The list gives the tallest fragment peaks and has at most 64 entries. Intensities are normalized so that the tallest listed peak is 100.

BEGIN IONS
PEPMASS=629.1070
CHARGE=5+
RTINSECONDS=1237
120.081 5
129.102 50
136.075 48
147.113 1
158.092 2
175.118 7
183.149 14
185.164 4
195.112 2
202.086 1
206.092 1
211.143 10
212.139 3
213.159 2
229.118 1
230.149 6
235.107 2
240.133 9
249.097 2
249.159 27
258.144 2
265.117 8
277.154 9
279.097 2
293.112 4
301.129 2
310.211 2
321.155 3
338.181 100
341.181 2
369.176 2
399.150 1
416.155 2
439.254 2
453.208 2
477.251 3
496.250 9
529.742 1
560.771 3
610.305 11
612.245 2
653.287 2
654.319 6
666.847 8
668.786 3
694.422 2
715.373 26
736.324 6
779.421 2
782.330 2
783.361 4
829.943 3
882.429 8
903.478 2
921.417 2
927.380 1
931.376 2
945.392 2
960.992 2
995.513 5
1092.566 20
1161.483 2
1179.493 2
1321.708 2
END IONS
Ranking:
- IYEKEEEHYDFTKPLVEVRPGEDYR | 99%
Modifications: none
Formula: C142H209N35O46
Calculated mass: 3140.5091 Da
Error: -3.3 ppm
Explained intensity: 75%
Source protein: Putative hydroxylamine oxidoreductase hao (hao_2, A0A2C9CG41)
Position in protein: 280-304
Precursor neutral mass: 3140.499 Da
Order not shown by the fragments: I1-Y2, E3-E7, V18-R19, P20-E22
Ions assigned: 120.081 imm. F | 136.075 imm. Y | 158.092 y1-NH3 | 175.118 y1 | 183.149 internal PL-CO | 185.164 internal LV-CO | 211.143 internal PL | 212.139 internal TK-H2O | 213.159 internal LV | 229.118 internal VE | 230.149 internal TK | 240.133 internal EK-H2O | 249.159 a2 | 258.144 internal EK | 265.117 internal YE-CO | 277.154 b2 | 279.097 internal YD | 293.112 internal YE | 301.129 internal HY | 310.211 internal PLV | 321.155 y2-NH3 | 338.181 y2 | 399.150 internal PGED | 416.155 internal HYD | 439.254 internal PLVE | 453.208 y3 | 477.251 y12 3+ | 496.250 y8 2+ | 529.742 b8 2+ | 560.771 y9 2+ | 610.305 y10 2+ | 666.847 y11 2+ | 668.786 b10 2+ | 694.422 internal PLVEVR | 715.373 y12 2+ | 736.324 y6 | 779.421 y13 2+ | 829.943 y14 2+ | 903.478 y15 2+ | 921.417 b7 | 960.992 y16 2+

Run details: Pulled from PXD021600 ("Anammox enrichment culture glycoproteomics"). Species listed for the study: Candidatus Kuenenia stuttgartensis and Candidatus Brocadia sapporoensis. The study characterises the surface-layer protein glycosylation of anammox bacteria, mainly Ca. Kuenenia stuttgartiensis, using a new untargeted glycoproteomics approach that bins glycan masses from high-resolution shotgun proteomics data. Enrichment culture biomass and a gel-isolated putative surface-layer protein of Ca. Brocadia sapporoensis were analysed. Sample conditions: material: enrichment culture biomass. Protein digestion was performed with trypsin. Instrument = Q Exactive; fragmentation = HCD.